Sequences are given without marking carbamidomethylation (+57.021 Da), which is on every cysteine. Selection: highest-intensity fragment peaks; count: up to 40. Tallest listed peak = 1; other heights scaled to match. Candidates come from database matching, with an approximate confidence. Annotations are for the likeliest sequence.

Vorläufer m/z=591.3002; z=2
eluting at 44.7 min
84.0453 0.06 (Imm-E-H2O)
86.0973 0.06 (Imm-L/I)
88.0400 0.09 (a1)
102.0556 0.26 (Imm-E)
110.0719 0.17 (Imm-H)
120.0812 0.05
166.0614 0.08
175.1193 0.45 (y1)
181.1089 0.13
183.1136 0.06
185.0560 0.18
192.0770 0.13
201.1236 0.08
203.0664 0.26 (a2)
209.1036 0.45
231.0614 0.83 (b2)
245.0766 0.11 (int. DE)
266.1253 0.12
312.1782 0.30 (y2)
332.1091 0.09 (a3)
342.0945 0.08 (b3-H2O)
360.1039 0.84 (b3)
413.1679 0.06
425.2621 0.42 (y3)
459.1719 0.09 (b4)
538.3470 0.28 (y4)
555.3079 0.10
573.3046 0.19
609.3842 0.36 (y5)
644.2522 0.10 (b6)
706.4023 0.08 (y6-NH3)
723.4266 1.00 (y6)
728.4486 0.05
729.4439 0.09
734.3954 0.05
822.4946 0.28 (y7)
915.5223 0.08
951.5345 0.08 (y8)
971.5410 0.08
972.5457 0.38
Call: DDEVNAILHR
Confidence: 99%
Modifications: none | Calculated mass: 1180.5836 Da | Mass error: +1.9 ppm | Share of listed intensity explained: 73% | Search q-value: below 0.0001 | From protein: Transcription termination/antitermination protein NusG (nusG, A1B010) | Order not shown by the fragments: none

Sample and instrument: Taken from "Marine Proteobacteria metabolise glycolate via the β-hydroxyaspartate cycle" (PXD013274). Sample from Paracoccus denitrificans PD1222. Conditions of this sample: strain: PD1222; material: cells; time: mid-exponential phase; extract: SDS lysate, tryptic peptides (SP3). The protease used was trypsin. The mass spectrometer used for acquisition was Q Exactive.